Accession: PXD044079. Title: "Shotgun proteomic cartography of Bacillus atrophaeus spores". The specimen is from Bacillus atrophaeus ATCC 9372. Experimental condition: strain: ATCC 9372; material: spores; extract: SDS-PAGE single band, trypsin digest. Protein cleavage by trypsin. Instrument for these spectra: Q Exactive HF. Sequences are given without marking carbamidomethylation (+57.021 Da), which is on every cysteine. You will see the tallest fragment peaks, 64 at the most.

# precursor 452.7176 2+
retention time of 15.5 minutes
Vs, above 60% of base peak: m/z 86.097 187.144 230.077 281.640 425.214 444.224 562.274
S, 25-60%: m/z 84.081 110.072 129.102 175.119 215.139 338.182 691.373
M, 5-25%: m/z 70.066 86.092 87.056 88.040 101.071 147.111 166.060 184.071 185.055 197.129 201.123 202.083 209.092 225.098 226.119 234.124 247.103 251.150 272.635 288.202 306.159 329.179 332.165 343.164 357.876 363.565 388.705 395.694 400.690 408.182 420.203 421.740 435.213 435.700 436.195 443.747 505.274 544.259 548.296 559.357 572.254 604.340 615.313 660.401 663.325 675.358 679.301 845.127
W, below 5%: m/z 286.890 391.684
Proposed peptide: NDIHSYR 99%
Matched intensity: 48%
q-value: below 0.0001
Residues whose order the peaks leave open: none
Peak identities: y4 562.274, y3 425.214, imm(L/I) 86.097, y4 2+ 281.640, b2 230.077, imm(H) 110.072, y2 338.182, y1 175.119, a2 202.083, y5 675.358, a1 87.056, y4-H2O 2+ 272.635, b3 343.164, imm(D) 88.040, y6 2+ 395.694, internal IH 251.150, y5-H2O 2+ 329.179, internal HS 225.098, y4-H2O 544.259